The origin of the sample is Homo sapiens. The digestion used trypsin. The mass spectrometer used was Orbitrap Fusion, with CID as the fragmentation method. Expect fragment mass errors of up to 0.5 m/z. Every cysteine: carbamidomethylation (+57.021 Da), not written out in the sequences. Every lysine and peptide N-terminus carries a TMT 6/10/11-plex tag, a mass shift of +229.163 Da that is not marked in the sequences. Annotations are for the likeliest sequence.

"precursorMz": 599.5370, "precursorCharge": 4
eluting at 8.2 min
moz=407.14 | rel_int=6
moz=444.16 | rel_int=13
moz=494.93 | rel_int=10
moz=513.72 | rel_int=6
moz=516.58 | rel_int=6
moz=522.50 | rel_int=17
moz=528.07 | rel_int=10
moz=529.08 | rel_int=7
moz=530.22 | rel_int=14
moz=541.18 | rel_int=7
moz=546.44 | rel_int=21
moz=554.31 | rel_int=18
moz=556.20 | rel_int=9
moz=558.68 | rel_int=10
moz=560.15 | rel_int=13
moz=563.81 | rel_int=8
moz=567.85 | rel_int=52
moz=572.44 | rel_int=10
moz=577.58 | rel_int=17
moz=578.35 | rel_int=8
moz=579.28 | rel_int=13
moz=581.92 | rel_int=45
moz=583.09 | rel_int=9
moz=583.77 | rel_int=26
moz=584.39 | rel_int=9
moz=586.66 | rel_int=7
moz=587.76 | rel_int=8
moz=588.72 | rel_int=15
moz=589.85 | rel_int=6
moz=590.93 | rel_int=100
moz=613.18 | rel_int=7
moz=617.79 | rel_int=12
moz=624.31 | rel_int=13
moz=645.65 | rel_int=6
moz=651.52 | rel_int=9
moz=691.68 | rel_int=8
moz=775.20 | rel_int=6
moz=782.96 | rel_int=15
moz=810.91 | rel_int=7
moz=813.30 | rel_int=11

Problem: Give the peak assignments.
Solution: 444.16 y(4) | 813.30 y(8) | 407.14 y(8)++ | 691.68 y(13)++ | 810.91 y(15)++ +HT | 560.15 b(3) +SQD | 775.20 b(5) +SQ | 624.31 b(9)++ | 782.96 b(12)-H2O++

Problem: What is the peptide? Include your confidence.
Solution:
#1 SQDSQHTPHSM[+15.9949]TPSNATAPR	0.99

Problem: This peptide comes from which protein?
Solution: B-cell CLL/lymphoma 9 protein (BCL9, O00512), residues 133 to 152.

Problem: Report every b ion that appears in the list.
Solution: b3, b5 and b9.

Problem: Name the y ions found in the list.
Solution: y4, y8, y13 and y15.